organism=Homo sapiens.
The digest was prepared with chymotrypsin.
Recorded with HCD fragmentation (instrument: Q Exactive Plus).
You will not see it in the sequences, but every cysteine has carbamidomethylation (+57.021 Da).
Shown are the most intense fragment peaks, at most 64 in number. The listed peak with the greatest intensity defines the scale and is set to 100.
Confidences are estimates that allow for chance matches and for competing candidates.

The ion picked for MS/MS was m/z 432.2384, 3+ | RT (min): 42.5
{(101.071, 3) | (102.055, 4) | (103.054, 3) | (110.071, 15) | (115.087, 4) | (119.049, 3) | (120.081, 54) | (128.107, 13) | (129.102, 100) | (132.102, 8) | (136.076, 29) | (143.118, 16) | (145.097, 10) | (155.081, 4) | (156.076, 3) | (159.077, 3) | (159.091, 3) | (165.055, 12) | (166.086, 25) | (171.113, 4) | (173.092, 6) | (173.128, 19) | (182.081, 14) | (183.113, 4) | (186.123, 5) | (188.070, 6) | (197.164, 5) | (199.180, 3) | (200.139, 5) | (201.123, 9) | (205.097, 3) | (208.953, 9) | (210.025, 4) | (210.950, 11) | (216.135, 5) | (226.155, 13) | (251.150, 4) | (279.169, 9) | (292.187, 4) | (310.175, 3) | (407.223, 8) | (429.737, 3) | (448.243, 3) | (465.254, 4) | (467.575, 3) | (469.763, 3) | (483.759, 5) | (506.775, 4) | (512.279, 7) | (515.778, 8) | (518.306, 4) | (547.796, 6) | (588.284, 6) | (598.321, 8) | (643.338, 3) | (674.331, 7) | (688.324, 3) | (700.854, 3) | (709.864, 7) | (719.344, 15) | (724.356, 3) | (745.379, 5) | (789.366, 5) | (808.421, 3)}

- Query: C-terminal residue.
  The residue is phenylalanine (F).

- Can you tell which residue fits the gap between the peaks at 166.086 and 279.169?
  For a gap of 113.083, the match is leucine or isoleucine (L/I), with residue mass 113.084.

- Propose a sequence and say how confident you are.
  VTASKDNTAKLF (prob. 99%)

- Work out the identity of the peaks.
  imm F (120.081), y1 (166.086), a2 (173.128), b2-H2O (183.113), b2 (201.123), y2 (279.169), y9++ (512.279), y10++ (547.796), y11++ (598.321), y7 (808.421)